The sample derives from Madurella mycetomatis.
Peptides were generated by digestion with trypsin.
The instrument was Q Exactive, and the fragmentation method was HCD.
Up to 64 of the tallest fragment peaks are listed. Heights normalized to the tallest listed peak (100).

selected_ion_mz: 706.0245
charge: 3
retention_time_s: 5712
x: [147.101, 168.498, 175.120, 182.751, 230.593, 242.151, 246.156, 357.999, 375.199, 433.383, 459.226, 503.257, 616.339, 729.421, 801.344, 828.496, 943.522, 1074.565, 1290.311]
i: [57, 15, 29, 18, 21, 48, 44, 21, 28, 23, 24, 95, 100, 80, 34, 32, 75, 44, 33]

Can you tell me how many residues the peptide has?
18 residues long.

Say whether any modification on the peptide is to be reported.
No, nothing to report.

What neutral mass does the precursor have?
2115.052 Da, i.e. (m/z − 1.00728) × 3.

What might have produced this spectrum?
1. LQENLDSEIMDVLLQEAR [0.99]

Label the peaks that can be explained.
m/z 175.120: y1
m/z 242.151: b2
m/z 246.156: y2
m/z 375.199: y3
m/z 459.226: int(IMDV)
m/z 503.257: y4
m/z 616.339: y5
m/z 729.421: y6
m/z 828.496: y7
m/z 943.522: y8
m/z 1074.565: y9

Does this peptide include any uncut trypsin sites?
None present.